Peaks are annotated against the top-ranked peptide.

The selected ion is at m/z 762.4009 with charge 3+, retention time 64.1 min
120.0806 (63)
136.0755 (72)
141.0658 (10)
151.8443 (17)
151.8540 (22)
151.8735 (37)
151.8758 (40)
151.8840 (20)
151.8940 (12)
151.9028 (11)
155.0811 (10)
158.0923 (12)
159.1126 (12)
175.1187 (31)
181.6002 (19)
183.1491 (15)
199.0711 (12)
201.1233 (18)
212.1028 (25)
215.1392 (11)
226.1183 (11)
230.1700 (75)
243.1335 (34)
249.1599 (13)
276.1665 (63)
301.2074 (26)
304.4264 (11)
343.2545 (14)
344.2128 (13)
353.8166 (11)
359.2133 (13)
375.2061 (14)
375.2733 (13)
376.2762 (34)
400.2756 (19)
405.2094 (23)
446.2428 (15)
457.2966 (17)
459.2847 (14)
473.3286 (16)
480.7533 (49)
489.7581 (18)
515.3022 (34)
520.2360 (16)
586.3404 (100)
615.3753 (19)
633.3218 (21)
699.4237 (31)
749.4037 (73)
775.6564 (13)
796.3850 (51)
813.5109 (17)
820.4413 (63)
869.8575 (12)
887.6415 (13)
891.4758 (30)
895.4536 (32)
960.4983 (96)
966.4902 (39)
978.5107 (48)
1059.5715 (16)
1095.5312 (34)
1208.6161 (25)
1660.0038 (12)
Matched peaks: y1 (175.1187), y2 (276.1665), y3 (405.2094), y4 (520.2360), y5 (633.3218), y6 (796.3850), y7 (895.4536), y8 (966.4902), y9 (1095.5312), y10 (1208.6161), b1 (344.2128), b2 (457.2966), b3 (586.3404), b4 (749.4037), b5 (820.4413), b6 (891.4758), b7 (978.5107), y1-NH3 (158.0923), b7-H2O (960.4983), b8-H2O (1059.5715), IE-CO internal (215.1392), IE internal (243.1335), immonium Y (136.0755), intact tag (230.1700)
Suggested sequence: (tmt)-NIEYAASVLEAVYIDETR (0.99)
PTMs: a TMT 6/10/11-plex tag on the N-terminus; Calculated mass: 2284.1790 Da; Precursor error: +0.8 ppm; Bond coverage: 17 of 17; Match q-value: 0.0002; Measured neutral mass: 2284.181 Da; Order not shown by the fragments: none

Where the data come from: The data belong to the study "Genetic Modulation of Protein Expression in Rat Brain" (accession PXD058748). The origin of the sample is Rattus norvegicus. Sample conditions: material: whole brain. Protease used: trypsin. MS/MS on Orbitrap Fusion, fragmentation by HCD.